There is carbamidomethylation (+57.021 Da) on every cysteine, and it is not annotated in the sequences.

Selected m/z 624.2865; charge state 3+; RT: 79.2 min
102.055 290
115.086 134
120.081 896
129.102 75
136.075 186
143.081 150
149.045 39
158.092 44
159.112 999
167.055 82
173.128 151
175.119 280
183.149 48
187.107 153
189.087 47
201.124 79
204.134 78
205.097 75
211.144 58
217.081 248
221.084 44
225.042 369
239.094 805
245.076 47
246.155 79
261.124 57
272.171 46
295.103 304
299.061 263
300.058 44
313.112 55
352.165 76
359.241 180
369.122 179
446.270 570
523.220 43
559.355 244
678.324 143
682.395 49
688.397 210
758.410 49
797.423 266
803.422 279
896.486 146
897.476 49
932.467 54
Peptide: AAFDYADGGAEDELSIAR [99%]
Mods: none | Formula: C80H119N21O31 | Calculated mass: 1869.8381 Da | Intensity explained: 41% | Cleavages seen: 9 of 17 | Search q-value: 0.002 | Neutral mass: 1869.838 Da | Order not fixed by the main ion series: F3-A10
Peak annotations: 120.081 imm. F, 446.270 y4, 102.055 imm. E, 175.119 y1, 803.422 y7, 559.355 y5, 688.397 y6, 136.075 imm. Y, 359.241 y3, 143.081 b2, 115.086 a2, 246.155 y2, 932.467 y8, 158.092 y1-NH3

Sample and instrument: Proteins were digested with trypsin. Instrument = orbitrap; fragmentation = HCD.